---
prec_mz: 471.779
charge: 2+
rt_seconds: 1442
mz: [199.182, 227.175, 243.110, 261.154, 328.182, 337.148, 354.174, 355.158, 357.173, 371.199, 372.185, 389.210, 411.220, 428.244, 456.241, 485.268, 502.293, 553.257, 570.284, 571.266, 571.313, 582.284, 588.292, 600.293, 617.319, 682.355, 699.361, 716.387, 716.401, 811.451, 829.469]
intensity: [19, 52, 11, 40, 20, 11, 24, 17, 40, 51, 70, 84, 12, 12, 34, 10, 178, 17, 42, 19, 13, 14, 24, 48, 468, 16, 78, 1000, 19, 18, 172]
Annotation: 261.154: y2 +NK; 389.210: y3 +Q; 502.293: y4 +L; 617.319: y5 +D; 716.387: y6 +V; 829.469: y7 +I; 227.175: b2 +II; 371.199: y3-H2O; 372.185: y3-NH3; 485.268: y4-NH3; 600.293: y5-NH3; 699.361: y6-NH3; 328.182: internal-IVD; 357.173: internal-DLQ; 456.241: internal-VDLQ
Putative IDs:
- IIVDLQNK - very strong, 99%
PTMs: none | Elemental formula: C42H75N11O13 | Monoisotopic mass: 941.5546 Da | Intensity explained: 89% | Bond coverage: 6 of 7 | Source protein: Laccase BP76 (A0A0S3AND7) | Position in protein: 122-129

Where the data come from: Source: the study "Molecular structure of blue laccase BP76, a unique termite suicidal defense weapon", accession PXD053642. Sample from Neocapritermes taracua. The study determines the structure of the native blue laccase BP76 that termite workers store externally for suicidal colony defence. A single LC-MS/MS run of digested purified protein was used to characterise the modification product of a K189–C292 crosslink and to confirm suspected sequence mutations. Sample details: material: purified blue laccase BP76 protein; extract: LysC and trypsin digest. For digestion, trypsin was used. Data acquired on timsTOF SCP.